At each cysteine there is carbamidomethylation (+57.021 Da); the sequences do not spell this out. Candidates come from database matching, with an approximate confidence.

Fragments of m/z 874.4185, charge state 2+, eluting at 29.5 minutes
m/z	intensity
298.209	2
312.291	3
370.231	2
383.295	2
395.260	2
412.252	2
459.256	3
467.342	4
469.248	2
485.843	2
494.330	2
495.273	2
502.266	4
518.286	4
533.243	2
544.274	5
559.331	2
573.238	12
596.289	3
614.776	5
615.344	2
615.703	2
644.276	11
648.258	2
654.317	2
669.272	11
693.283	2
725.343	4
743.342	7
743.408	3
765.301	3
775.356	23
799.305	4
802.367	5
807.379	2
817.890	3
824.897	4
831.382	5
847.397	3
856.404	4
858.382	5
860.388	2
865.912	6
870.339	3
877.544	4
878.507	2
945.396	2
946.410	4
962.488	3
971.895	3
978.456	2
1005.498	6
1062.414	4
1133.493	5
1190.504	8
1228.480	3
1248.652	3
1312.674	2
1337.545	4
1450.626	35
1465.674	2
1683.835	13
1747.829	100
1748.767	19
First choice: VVVLM[Oxidation]GSTSDVAHCEK (very strong, 99%)
PTMs: oxidation on M5; Chemical formula: C72H122N20O26S2; Matched intensity: 63%; Neutral mass: 1746.822 Da; Order taken from the database: S7-T8, C14-K16
Peak annotations: [(298.209, "b3+"), (494.330, "b5-CH4SO+"), (573.238, "y4+"), (615.344, "b6+"), (644.276, "y5+"), (669.272, "y12++"), (725.343, "y6-H2O+"), (743.342, "y6+"), (775.356, "y14++"), (824.897, "y15++"), (858.382, "y7+"), (865.912, "p-NH3++"), (945.396, "y8+"), (1005.498, "b10+"), (1133.493, "y10+"), (1190.504, "y11+"), (1248.652, "b13-CH4SO+"), (1312.674, "b13+"), (1337.545, "y12+"), (1450.626, "y13+"), (1747.829, "p+")]

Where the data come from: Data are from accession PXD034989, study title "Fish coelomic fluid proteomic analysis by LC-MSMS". Protein cleavage by trypsin. Instrument = timsTOF Pro.